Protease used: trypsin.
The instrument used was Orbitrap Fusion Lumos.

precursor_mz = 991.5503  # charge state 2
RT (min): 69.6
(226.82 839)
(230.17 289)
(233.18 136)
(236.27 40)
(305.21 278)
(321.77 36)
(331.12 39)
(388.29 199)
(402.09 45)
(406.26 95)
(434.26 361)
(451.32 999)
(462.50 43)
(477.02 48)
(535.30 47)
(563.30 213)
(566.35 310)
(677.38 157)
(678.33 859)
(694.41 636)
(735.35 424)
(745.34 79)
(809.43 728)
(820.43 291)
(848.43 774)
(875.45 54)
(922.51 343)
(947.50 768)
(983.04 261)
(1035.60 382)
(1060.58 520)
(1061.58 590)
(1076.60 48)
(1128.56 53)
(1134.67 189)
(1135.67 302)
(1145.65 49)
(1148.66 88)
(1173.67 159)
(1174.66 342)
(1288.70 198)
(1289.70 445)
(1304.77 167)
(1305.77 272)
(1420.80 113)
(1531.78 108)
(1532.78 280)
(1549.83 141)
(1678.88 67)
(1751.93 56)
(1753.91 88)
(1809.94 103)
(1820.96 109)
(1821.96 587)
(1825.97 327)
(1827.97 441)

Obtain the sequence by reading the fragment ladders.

The precursor ion (m/z 991.5503, charge 2+) has a neutral mass of 1981.086 Da.

Beginning at water plus a proton (19.018), read the y ions from the C-terminus:
y1 451.32: +432.30 = K(+304.21)
y2 566.35: +115.03 = D
y3 694.41: +128.06 = Q
y4 809.43: +115.02 = D
y5 922.51: +113.08 = L/I
y6 1035.60: +113.09 = L/I
y7 1134.67: +99.07 = V
y9 1304.77: +170.10 = a gap that could be A + V, or G + L/I
MH+ exceeds the last y ion by 677.32, corresponding to residues left unassigned

b series, N-terminal end first, starting from the mass of a proton (1.007):
b1 434.26: +433.25 = E with the terminal +304.21
b2 563.30: +129.04 = E
b3 678.33: +115.03 = D
b4 735.35: +57.02 = G
b5 848.43: +113.08 = L/I
b6 947.50: +99.07 = V
b7 1060.58: +113.08 = L/I
b8 1173.67: +113.09 = L/I
b9 1288.70: +115.03 = D
b11 1531.78: +243.08 = a gap that could be D + Q, or E + N
Step from the last b ion to MH+ less water: 432.30 = K(+304.21)

Matched peptide: (+304.21)-EEDGIVLIDQDK(+304.21). Calculated mass: 1981.086 Da. These steps cannot tell L from I.

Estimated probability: 99%
Explained peaks: 305.21 [intact tag]; 406.26 [a1]; 434.26 [b1]; 451.32 [y1]; 535.30 [a2]; 563.30 [b2]; 566.35 [y2]; 677.38 [y3-NH3]; 678.33 [b3]; 694.41 [y3]; 735.35 [b4]; 809.43 [y4]; 820.43 [a5]; 848.43 [b5]; 922.51 [y5]; 947.50 [b6]; 983.04 [p-NH3²⁺]; 1035.60 [y6]; 1060.58 [b7]; 1061.58 [b7 M+1]; 1134.67 [y7]; 1173.67 [b8]; 1288.70 [b9]; 1304.77 [y9]; 1531.78 [b11]